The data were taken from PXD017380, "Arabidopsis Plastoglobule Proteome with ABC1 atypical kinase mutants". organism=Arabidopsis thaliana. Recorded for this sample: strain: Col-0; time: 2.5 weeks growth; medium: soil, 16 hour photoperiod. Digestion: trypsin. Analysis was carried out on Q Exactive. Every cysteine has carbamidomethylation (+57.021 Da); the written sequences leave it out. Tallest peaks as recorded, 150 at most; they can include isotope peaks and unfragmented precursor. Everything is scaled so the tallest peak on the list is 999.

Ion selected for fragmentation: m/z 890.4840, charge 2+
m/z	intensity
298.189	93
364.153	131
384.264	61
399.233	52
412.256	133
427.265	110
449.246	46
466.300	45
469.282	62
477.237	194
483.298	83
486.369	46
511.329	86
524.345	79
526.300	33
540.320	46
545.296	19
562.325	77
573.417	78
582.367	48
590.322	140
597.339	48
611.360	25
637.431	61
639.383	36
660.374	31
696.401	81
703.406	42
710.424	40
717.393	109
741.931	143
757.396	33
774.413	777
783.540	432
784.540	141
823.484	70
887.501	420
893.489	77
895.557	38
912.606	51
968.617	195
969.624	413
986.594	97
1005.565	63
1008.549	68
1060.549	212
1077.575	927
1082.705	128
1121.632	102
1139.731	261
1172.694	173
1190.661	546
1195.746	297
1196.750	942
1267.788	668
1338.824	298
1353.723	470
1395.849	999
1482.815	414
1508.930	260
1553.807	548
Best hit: IIAEYIW(+3.99)IGGSGIDLR
Conf.: probable, 90%
Mods: oxidation to kynurenine on W7
Chemical formula: C82H130N20O24
Error: -1.8 ppm
Explained intensity: 38%
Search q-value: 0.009
Measured neutral mass: 1778.953 Da
Fragment ions: int AEY (364.153), int IAEY (477.237), a5 (562.325), b5 (590.322), y6 (660.374), b6 (703.406), y7 (717.393), y8 (774.413), y9 (887.501), b7 (893.489), y10-NH3 (1060.549), y10 (1077.575), y11 (1190.661), y12 (1353.723), y14 (1553.807)